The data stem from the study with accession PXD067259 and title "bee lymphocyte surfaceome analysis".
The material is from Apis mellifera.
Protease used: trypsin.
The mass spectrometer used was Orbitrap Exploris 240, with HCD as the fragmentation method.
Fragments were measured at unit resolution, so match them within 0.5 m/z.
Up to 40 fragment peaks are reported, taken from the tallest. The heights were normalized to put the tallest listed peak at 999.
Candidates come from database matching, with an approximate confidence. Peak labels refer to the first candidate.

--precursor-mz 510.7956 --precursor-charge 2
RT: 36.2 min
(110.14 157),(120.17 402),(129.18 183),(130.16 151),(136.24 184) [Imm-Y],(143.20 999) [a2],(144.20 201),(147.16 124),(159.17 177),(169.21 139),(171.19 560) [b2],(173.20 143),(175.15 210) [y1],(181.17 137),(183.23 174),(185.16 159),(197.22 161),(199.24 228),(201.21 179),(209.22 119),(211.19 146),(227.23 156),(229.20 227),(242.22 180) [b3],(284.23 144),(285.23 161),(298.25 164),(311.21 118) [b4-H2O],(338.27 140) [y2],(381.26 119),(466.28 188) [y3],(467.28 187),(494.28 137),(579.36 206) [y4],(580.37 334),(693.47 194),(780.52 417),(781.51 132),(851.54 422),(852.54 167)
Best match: GLASLLQYR (prob. 0.99)
Modifications: none; Share of listed intensity explained: 32%; Backbone bonds with an ion: 6 of 8; Observed mass: 1019.577 Da; Order not fixed by the main ion series: G1-L2, S4-L5